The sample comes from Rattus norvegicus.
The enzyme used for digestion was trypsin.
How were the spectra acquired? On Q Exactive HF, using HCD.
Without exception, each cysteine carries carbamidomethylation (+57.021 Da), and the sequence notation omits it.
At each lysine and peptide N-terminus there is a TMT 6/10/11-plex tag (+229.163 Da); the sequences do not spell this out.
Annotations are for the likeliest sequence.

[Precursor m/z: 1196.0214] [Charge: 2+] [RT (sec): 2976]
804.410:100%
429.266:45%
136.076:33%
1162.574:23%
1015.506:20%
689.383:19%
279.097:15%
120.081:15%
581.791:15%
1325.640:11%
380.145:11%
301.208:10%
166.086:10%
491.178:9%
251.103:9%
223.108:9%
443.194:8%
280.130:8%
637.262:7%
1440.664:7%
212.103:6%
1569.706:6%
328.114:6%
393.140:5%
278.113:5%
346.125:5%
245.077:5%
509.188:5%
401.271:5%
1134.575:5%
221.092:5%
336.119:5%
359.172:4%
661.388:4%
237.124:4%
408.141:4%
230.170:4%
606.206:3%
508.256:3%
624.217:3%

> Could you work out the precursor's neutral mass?
Neutral mass = 2 × (m/z − 1.00728) = 2390.028 Da.

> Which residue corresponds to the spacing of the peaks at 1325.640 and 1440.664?
The distance between the peaks is 115.024, which fits the residue mass of aspartate (D), 115.027.

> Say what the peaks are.
y1+: 166.086
y2+: 223.108
y3+: 280.130
y4+: 443.194
b1+: 301.208
b2+: 429.266
b4+: 689.383
b5+: 804.410
b7+: 1015.506
b8+: 1162.574
b9+: 1325.640
b10+: 1440.664
b11+: 1569.706
a2+: 401.271
a4+: 661.388
a8+: 1134.575
internal-PN: 212.103
internal-YG: 221.092
internal-DE: 245.077
internal-YD-CO: 251.103
internal-YGG: 278.113
internal-YD: 279.097
internal-DET-H2O: 328.114
internal-DYG: 336.119
internal-DET: 346.125
internal-PNF: 359.172
internal-TYD: 380.145
internal-DYGG: 393.140
internal-YDE: 408.141
internal-YDET: 509.188
internal-PNFYD: 637.262
imm(F): 120.081
imm(Y): 136.076
whole tag: 230.170

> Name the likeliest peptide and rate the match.
AQPYDPNFYDETYDYGGF [high, 99%]

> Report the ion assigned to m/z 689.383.
It is b4+ at m/z 689.383: the first 4 residues (AQPY), charge 1+.